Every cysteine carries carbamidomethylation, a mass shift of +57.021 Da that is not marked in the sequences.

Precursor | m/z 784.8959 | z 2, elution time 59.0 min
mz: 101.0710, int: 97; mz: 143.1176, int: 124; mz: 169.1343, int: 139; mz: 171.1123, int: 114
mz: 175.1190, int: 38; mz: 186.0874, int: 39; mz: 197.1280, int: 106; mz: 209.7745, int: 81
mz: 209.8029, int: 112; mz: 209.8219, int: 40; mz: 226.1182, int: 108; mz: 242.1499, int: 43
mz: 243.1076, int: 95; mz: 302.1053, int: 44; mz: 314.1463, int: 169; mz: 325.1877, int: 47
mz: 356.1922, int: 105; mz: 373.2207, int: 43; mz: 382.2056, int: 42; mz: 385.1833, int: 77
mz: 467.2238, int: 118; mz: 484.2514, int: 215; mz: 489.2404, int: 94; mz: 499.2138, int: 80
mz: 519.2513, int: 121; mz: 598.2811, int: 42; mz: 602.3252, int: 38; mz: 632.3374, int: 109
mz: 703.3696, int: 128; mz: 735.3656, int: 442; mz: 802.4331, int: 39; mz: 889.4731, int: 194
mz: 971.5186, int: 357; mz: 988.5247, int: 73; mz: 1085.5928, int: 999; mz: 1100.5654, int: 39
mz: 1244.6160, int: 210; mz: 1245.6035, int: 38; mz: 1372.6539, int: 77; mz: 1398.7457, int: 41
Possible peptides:
- VPQGSEPLEITQDR (prob. 0.99)
Mods: none
Chemical formula: C66H109N19O25
Precursor mass error: -4.4 ppm
Explained intensity: 38%
Backbone bonds with an ion: 9 of 13
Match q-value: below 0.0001
Protein's organism: Liquorilactobacillus hordei
Neutral mass: 1567.777 Da
Residues the ladder does not order: P7-E9, T11-D13
Matched peaks:
175.1190: y1
519.2513: y4
632.3374: y5
971.5186: y8
1100.5654: y9
1244.6160: y11
1372.6539: y12
735.3656: y13^2
197.1280: b2
325.1877: b3
382.2056: b4
598.2811: b6
169.1343: a2
499.2138: internal-PQGSE
101.0710: immonium Q

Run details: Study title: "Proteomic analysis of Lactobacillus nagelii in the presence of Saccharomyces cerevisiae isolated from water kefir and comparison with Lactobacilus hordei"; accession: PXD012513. The proteins had been digested by trypsin. For these measurements the instrument was Q Exactive HF and fragmentation was done by HCD.